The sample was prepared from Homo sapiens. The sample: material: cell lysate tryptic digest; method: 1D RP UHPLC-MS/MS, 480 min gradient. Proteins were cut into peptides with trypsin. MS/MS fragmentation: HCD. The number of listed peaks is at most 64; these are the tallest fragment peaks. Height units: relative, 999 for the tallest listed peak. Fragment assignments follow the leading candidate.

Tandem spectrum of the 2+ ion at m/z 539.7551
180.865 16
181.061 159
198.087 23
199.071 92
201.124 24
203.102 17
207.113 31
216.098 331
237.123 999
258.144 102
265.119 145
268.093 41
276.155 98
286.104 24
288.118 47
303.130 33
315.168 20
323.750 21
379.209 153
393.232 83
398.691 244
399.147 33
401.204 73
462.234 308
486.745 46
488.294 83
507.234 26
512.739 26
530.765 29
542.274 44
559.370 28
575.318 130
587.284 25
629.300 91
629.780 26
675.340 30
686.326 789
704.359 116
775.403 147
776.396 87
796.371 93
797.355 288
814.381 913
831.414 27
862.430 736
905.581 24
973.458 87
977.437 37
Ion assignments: 198.087 -> b(2)-H2O, 199.071 -> b(2)-NH3, 216.098 -> b(2), 258.144 -> y(2)-H2O, 276.155 -> y(2), 286.104 -> b(3)-NH3, 288.118 -> int(SAE), 303.130 -> b(3), 401.204 -> int(SAEI), 462.234 -> y(3), 486.745 -> y(8)-H2O²⁺, 575.318 -> y(4), 704.359 -> y(5), 775.403 -> y(6), 862.430 -> y(7), 973.458 -> y(8)-NH3
What it could be: {"SQSAEIWEK isolated at M+1": "probable"}
Modifications: none
Chemical formula: C47H72N12O17
Bond coverage: 6 of 8
Source protein: Arginine/serine-rich coiled-coil protein 2 (RSRC2, Q7L4I2)
Species: Homo sapiens